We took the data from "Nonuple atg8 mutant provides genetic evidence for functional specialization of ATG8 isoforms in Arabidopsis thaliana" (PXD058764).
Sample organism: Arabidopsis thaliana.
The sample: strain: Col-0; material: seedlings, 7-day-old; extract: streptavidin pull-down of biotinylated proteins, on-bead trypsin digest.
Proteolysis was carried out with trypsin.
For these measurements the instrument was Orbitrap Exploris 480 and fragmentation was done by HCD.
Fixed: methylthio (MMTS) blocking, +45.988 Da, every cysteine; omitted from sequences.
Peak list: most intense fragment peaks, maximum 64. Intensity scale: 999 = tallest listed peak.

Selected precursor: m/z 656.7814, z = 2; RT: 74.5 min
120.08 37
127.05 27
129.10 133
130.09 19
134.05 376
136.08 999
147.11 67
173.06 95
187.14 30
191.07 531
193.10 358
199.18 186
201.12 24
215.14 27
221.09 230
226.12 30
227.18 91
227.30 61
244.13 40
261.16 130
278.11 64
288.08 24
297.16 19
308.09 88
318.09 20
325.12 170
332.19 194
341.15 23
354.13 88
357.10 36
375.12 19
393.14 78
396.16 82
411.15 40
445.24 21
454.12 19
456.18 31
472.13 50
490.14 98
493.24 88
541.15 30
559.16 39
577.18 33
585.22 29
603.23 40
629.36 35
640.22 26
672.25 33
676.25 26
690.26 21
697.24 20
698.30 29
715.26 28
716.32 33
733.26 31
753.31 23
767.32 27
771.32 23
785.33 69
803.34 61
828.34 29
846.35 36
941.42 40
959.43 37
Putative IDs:
1. LLSDDGDSVGYGD | 99%
Mods: none
Formula: C54H81N13O25
Calculated mass: 1311.5467 Da
Precursor mass error: +1.2 ppm
Share of listed intensity explained: 64%
Bonds covered: 7 of 12
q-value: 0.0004
Order not fixed by the main ion series: S3-D7
Peak labels: 136.08 -> imm. Y, 191.07 -> y2, 134.05 -> y1, 193.10 -> int GY-CO, 221.09 -> int GY, 199.18 -> a2, 173.06 -> y2-H2O, 227.18 -> b2, 354.13 -> y3, 393.14 -> y4-H2O, 785.33 -> b8-H2O, 278.11 -> int GYG, 803.34 -> b8, 244.13 -> int SVG, 941.42 -> b10-H2O, 411.15 -> y4, 959.43 -> b10, 716.32 -> b7, 226.12 -> int SVG-H2O, 698.30 -> b7-H2O, 201.12 -> int LS, 288.08 -> int DDG, 318.09 -> int SDD, 375.12 -> int SDDG